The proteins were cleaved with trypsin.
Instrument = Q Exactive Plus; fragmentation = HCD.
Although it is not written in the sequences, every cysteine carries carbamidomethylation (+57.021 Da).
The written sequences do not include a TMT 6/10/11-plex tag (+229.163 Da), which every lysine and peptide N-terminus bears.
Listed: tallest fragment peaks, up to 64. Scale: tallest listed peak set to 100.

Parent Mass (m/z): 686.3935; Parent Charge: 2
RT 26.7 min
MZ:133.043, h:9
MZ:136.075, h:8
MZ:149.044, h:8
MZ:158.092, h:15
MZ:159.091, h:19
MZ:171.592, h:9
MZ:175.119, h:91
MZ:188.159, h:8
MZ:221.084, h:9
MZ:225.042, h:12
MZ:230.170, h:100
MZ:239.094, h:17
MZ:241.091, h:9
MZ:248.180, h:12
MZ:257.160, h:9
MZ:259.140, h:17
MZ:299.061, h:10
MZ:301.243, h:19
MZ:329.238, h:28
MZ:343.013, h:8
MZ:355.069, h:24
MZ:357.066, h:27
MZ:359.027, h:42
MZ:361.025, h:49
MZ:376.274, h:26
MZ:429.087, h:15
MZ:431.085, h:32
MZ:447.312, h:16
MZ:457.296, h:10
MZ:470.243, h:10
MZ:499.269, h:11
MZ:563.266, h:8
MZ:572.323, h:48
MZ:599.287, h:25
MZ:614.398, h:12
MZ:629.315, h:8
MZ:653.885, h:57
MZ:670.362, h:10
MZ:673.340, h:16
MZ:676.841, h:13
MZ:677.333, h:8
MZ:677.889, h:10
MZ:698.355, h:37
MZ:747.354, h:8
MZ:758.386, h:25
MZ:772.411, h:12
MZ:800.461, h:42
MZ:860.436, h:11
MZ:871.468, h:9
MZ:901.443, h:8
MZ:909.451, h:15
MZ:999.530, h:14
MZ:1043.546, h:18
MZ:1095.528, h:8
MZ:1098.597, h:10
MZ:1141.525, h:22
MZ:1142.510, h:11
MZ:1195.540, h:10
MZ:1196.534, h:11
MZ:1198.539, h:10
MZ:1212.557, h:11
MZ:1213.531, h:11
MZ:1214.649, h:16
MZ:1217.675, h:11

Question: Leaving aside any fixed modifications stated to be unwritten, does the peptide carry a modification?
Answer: No, there is none to report.

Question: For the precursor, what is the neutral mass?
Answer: (m/z − 1.00728) × 2 = 1370.772 Da.

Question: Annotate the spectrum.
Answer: 175.12 y1, 614.40 y5, 800.46 y7, 1043.55 y9, 329.24 b1, 457.30 b2, 572.32 b3, 758.39 b5, 871.47 b6, 999.53 b7, 1098.60 b8, 158.09 y1-NH3, 257.16 y2-NH3, 301.24 a1, 230.17 intact tag

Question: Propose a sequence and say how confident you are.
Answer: VQDGELQVVR
Conf.: near certain, 99%

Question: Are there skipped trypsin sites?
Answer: No, none.

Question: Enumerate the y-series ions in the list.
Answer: y1, y5, y7 and y9.

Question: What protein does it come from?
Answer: Glutamine--fructose-6-phosphate aminotransferase [isomerizing] (glmS, A0ABX6NHY8), residues 37 to 46.

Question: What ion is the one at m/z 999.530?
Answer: The signal at m/z 999.530 is annotated b7: the first 7 residues (VQDGELQ), charge 1+.